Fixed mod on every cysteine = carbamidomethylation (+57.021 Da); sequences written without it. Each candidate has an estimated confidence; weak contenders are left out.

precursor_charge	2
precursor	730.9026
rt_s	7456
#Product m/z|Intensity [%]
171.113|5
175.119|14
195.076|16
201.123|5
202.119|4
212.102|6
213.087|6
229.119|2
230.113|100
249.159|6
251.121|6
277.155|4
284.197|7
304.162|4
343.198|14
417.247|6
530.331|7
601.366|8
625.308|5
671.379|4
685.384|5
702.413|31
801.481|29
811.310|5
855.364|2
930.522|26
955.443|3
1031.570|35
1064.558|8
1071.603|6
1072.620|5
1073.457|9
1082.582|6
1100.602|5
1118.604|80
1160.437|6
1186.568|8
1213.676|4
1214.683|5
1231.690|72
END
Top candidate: TQLSTEVTALLER
How sure: 99%
Molecular formula: C62H109N17O23 | Calculated mass: 1459.7882 Da | Precursor error: +1.7 ppm | Bonds covered: 11 of 12 | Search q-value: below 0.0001 | Organism: Bdellovibrio bacteriovorus | Measured neutral mass: 1459.791 Da | Order not shown by the fragments: T1-Q2
Fragment matches:
175.119 y1
201.123 internal-LS
202.119 a2
212.102 b2-H2O
213.087 b2-NH3
229.119 internal-EV
230.113 b2
304.162 y2
343.198 b3
417.247 y3
530.331 y4
601.366 y5
671.379 y12-H2O++
685.384 y6-NH3
702.413 y6
801.481 y7
930.522 y8
1031.570 y9
1100.602 y10-H2O
1118.604 y10
1213.676 y11-H2O
1214.683 y11-H2O 13C
1231.690 y11

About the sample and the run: Proteolytic enzyme: trypsin. MS2 fragmentation method: HCD.